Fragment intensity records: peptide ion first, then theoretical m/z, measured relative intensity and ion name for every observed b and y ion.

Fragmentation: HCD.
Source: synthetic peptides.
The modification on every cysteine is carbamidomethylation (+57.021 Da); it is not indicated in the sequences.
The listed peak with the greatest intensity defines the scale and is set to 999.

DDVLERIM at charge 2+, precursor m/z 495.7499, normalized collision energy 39
150.058	70	y1
231.061	430	b2
263.142	40	y2
330.130	120	b3
419.243	230	y3
548.286	579	y4
661.370	999	y5
728.357	60	b6
760.439	210	y6

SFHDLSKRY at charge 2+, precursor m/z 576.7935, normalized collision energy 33
182.081	50	y1
235.108	20	b2
338.182	40	y2
372.167	130	b3
391.214	20	y6(2+)
459.743	999	y7(2+)
466.277	40	y3
486.257	50	b8(2+)
487.194	110	b4
533.277	90	y8(2+)
553.309	150	y4
600.278	20	b5
666.393	370	y5
687.310	20	b6
781.420	709	y6
918.479	250	y7

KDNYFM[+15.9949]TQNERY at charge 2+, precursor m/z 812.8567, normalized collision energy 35
182.081	69	y1
244.129	625	b2
338.182	583	y2
358.172	333	b3
467.225	208	y3
521.235	250	b4
581.268	416	y4
634.274	56	y9(2+)
668.304	208	b5
709.326	500	y5
722.320	83	b11(2+)
810.374	999	y6
815.339	28	b6
957.409	388	y7
1104.478	388	y8
1267.541	111	y9
1381.584	97	y10
1496.611	56	y11

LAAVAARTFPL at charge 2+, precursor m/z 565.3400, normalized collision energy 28
185.128	559	b2
229.155	999	y2
256.166	549	b3
355.234	120	b4
376.223	40	y3
377.732	20	b8(2+)
426.271	40	b5
437.761	40	y8(2+)
473.279	20	y9(2+)
633.372	60	y5
653.409	30	b7
704.409	250	y6
754.457	60	b8
775.446	759	y7
874.515	280	y8
901.525	519	b9
945.552	420	y9
1016.589	110	y10

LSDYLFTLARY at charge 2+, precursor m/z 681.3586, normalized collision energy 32
182.081	20	y1
201.123	110	b2
316.150	290	b3
338.182	50	y2
409.219	120	y3
479.214	140	b4
522.303	140	y4
592.298	30	b5
623.351	410	y5
770.420	999	y6
883.504	470	y7
1046.567	180	y8
1161.594	190	y9
1248.626	150	y10

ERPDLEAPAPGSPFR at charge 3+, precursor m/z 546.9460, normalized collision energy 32
175.119	30	y1
286.151	30	b2
330.677	589	y6(2+)
366.195	20	y7(2+)
370.682	50	b6(2+)
383.204	10	b3
406.201	70	b7(2+)
414.722	50	y8(2+)
419.240	60	y3
450.240	10	y9(2+)
454.727	50	b8(2+)
498.231	100	b4
506.272	60	y4
563.294	220	y5
611.315	110	b5
660.346	999	y6
731.383	140	y7
740.357	450	b6
811.394	619	b7
828.436	240	y8
899.473	20	y9
979.484	130	b9

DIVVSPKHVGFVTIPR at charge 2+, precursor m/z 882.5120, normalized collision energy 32
175.119	150	y1
229.118	939	b2
272.172	350	y2
328.187	999	b3
385.256	80	y3
427.255	240	b4
486.303	130	y4
513.298	300	y9(2+)
514.287	70	b5
577.346	100	y10(2+)
585.372	90	y5
625.872	519	y11(2+)
669.388	400	y12(2+)
718.922	190	y13(2+)
732.440	40	y6
768.456	190	y14(2+)
789.462	879	y7
824.998	70	y15(2+)
888.530	509	y8
975.562	90	b9
1025.589	589	y9
1153.684	140	y10
1250.737	979	y11
1337.769	759	y12
1436.837	250	y13
1492.852	50	b14
1535.906	60	y14

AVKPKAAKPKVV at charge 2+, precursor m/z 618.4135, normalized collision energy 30
171.113	70	b2
299.208	50	b3
442.302	130	y4
469.313	190	y9(2+)
510.340	300	b10(2+)
524.355	60	b5
533.361	420	y10(2+)
559.874	400	b11(2+)
595.393	70	b6
641.434	50	y6
712.472	60	y7
794.525	110	b8
840.567	60	y8
937.619	999	y9

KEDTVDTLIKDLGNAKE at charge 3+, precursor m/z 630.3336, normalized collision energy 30
148.060	444	y1
258.145	166	b2
276.155	999	y2
347.193	222	y3
373.172	277	b3
395.185	111	b7(2+)
437.735	555	y8(2+)
461.235	111	y4
474.219	55	b4
494.277	333	y9(2+)
518.257	500	y5
550.819	55	y10(2+)
573.288	277	b5
601.343	777	y11(2+)
629.830	666	b11(2+)
631.341	500	y6
658.856	166	y12(2+)
686.372	222	b12(2+)
688.315	721	b6
708.391	111	y13(2+)
714.883	111	b13(2+)
746.368	943	y7
758.914	277	y14(2+)
771.904	277	b14(2+)
789.362	610	b7
807.423	666	b15(2+)
816.428	721	y15(2+)
871.470	111	b16(2+)
874.463	999	y8
880.949	777	y16(2+)
902.447	832	b8
987.547	388	y9
1015.531	610	b9
1316.706	55	y12

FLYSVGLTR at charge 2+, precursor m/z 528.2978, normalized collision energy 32
175.119	40	y1
261.160	260	b2
276.167	20	y2
389.251	20	y3
424.223	20	b3
446.272	250	y4
545.341	150	y5
632.373	440	y6
795.436	999	y7
908.520	80	y8

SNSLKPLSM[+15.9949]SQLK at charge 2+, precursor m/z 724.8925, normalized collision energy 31
147.113	108	y1
202.082	189	b2
260.197	81	y2
289.114	459	b3
402.198	81	b4
475.287	54	y4
524.297	54	y9(2+)
624.355	54	y11(2+)
709.355	54	y6
919.492	999	y8
1047.587	135	y9

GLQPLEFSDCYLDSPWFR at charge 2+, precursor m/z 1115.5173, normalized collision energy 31
171.113	240	b2
175.119	130	y1
299.171	210	b3
322.187	110	y2
396.224	80	b4
605.319	430	y4
638.351	50	b6
692.352	999	y5
785.419	40	b7
807.378	230	y6
920.462	200	y7
966.435	120	y15(2+)
1083.526	180	y8
1243.556	330	y9
1358.583	230	y10
1445.615	460	y11
1592.684	440	y12
1721.726	200	y13
1834.811	50	y14
1931.863	290	y15

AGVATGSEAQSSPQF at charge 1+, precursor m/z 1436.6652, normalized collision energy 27
294.145	30	y2
299.171	40	b4
391.198	999	y3
400.219	60	b5
457.241	70	b6
478.230	170	y4
544.273	120	b7
565.262	50	y5
673.315	320	b8
693.320	260	y6
744.352	490	b9
764.357	310	y7
872.411	689	b10
959.443	420	b11
980.432	40	y9
1037.453	110	y10
1046.475	669	b12
1138.501	110	y11
1209.538	70	y12
1271.586	140	b14

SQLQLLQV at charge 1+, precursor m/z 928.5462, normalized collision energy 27
216.098	430	b2
246.145	130	y2
329.182	380	b3
359.229	70	y3
457.241	569	b4
472.313	70	y4
570.325	999	b5
600.372	70	y5
683.409	539	b6
713.456	40	y6
811.467	170	b7